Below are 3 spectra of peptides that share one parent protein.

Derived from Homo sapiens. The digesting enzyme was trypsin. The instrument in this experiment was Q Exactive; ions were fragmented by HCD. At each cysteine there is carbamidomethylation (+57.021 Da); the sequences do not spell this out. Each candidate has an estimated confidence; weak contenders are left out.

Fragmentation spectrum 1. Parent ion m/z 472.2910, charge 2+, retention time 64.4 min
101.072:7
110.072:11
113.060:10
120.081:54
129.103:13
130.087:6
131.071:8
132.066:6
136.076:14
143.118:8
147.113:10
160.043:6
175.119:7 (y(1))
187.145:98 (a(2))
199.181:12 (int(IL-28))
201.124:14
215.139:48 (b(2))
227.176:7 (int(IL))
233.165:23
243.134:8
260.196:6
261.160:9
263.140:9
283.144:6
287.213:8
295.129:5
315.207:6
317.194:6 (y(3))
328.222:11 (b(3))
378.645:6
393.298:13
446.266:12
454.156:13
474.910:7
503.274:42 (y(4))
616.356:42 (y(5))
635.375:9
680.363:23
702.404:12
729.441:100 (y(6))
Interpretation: TILLWAAR
Assignment confidence: 0.99

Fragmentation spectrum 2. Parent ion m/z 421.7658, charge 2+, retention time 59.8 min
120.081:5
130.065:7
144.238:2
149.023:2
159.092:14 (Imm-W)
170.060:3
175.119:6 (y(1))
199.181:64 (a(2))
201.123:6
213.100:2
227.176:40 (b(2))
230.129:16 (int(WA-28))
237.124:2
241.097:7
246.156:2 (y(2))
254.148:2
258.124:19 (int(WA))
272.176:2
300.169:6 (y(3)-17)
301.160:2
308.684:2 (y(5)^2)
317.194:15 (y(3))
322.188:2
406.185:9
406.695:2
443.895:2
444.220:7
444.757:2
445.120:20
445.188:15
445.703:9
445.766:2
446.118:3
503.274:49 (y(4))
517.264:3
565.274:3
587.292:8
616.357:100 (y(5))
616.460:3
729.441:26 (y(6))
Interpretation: ILLWAAR
Assignment confidence: 0.99

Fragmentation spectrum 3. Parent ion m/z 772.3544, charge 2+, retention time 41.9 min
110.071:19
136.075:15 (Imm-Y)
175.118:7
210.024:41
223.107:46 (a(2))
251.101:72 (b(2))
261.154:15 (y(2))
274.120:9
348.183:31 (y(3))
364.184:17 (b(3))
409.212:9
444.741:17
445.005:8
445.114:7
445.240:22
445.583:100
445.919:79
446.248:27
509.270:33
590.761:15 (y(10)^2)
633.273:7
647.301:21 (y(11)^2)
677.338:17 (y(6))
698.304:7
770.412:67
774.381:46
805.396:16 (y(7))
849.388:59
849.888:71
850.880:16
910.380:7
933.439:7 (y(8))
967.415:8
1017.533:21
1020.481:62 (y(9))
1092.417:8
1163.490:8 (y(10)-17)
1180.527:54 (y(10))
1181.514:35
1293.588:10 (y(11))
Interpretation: SYICSQQDTLSNK
Assignment confidence: 0.99

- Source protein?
  Alpha-fetoprotein (AFP, P02771).

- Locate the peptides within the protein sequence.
  TILLWAAR (177-184), ILLWAAR (178-184), SYICSQQDTLSNK (286-298).

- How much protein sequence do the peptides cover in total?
  21 of 609 residues covered (3%).